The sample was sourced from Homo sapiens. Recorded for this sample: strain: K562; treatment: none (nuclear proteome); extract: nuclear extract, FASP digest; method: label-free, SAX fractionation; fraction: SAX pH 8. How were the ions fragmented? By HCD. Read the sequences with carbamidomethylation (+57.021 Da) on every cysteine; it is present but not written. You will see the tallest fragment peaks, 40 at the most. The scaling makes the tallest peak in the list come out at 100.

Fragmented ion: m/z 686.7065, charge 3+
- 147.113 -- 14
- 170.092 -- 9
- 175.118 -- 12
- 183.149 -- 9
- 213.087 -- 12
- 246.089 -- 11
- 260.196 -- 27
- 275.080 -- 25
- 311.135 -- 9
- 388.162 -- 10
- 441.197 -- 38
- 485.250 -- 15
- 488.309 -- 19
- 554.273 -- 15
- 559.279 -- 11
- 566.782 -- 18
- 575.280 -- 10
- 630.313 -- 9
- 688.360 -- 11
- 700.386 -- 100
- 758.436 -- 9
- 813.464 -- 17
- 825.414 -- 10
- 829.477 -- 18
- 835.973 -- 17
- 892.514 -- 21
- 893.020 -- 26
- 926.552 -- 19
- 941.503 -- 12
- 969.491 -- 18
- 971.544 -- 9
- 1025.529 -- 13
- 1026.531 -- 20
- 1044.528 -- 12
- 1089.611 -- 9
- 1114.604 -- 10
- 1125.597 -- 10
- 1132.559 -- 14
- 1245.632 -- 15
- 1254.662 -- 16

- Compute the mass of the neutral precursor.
  The neutral mass is 2057.098 Da, from (m/z − 1.00728) × 3.

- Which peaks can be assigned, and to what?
  700.386  y6
441.197  internal PDID
260.196  y2
893.020  y15++ isotope
275.080  b2
892.514  y15++
926.552  y8
488.309  y4
969.491  b8
566.782  b9++
835.973  y14++
813.464  y7
1245.632  b10
485.250  b8++
147.113  y1
1132.559  b9
213.087  internal PD
388.162  b3
1089.611  y9

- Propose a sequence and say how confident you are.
  NCLTRPNIYLIPDIDLK
Confidence: 0.99

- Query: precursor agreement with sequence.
  Error -0.1 ppm vs. calculated m/z 686.7066.

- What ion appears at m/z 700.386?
  Peak m/z 700.386 -> y6: the last 6 residues (PDIDLK), charge 1+.

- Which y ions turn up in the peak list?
  y1, y2, y4, y6, y7, y8, y9, y14 and y15.